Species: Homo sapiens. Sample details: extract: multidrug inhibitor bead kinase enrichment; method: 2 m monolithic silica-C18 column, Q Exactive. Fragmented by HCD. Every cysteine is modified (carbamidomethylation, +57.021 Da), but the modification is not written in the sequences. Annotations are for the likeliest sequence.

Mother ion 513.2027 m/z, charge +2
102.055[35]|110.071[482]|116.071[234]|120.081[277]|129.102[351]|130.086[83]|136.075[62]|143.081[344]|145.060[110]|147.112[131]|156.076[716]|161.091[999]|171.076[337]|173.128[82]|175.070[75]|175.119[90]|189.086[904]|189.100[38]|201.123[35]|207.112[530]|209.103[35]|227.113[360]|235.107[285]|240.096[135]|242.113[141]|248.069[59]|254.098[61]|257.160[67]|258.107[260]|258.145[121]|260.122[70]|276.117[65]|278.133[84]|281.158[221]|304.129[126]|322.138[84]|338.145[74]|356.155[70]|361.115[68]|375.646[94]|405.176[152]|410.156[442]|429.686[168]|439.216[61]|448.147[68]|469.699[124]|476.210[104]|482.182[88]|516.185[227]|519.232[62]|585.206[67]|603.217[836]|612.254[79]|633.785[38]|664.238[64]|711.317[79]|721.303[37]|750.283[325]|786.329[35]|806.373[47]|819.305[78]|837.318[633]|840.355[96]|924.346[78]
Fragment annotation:
- 156.076: y1
- 227.113: y2
- 356.155: y3
- 516.185: y4
- 603.217: y5
- 750.283: y6
- 375.646: y6^2
- 837.318: y7
- 924.346: y8
- 189.086: b2
- 276.117: b3
- 209.103: y2-H2O
- 338.145: y3-H2O
- 585.206: y5-H2O
- 819.305: y7-H2O
- 410.156: y7-H2O^2
- 171.076: b2-H2O
- 258.107: b3-H2O
- 405.176: b4-H2O
- 161.091: a2
- 175.070: int(SS)
- 207.112: int(SF-CO)
- 235.107: int(SF)
- 248.069: int(SC)
- 304.129: int(SSF-H2O)
- 322.138: int(SSF)
- 361.115: int(CEA)
- 448.147: int(SCEA)
- 102.055: imm(E)
- 110.071: imm(H)
- 120.081: imm(F)
Proposed sequence: TSSFSCEAH
Probability correct: 0.99
Molecular formula: C41H60N12O17S
Monoisotopic mass: 1024.3920 Da
Mass error: -1.1 ppm
Intensity explained: 71%
Bonds covered: 8 of 8
Residues the ladder does not order: none